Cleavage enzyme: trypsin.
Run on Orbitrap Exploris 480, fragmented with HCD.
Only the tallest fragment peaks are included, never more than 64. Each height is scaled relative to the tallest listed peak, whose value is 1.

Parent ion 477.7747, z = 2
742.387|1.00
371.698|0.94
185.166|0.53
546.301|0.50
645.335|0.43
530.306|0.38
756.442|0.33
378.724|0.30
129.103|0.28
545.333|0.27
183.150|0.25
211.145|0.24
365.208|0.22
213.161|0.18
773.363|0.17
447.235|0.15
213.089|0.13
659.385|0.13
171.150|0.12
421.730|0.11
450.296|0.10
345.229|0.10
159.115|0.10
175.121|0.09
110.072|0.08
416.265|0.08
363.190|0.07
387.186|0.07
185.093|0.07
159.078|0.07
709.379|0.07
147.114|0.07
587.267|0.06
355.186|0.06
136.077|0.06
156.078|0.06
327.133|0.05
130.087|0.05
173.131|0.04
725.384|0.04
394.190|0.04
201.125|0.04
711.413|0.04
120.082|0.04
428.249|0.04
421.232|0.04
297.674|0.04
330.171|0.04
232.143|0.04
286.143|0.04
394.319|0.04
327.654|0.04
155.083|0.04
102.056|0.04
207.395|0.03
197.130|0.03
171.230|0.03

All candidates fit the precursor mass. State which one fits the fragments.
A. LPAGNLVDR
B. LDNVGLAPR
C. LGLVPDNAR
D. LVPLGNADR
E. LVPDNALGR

Candidate E. Matches (b and y ions) = 3 for A, 2 for B, 3 for C, 6 for D and 10 for E.

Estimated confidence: 0.99
Marked peaks: y(1) at 175.121, int(PD-CO) at 185.093, a(2) at 185.166, int(VP) at 197.130, int(PD) at 213.089, b(2) at 213.161, y(2) at 232.143, int(PDN) at 327.133, y(3) at 345.229, y(7)++ at 371.698, y(4) at 416.265, y(8)++ at 421.232, y(5) at 530.306, y(6) at 645.335, y(7) at 742.387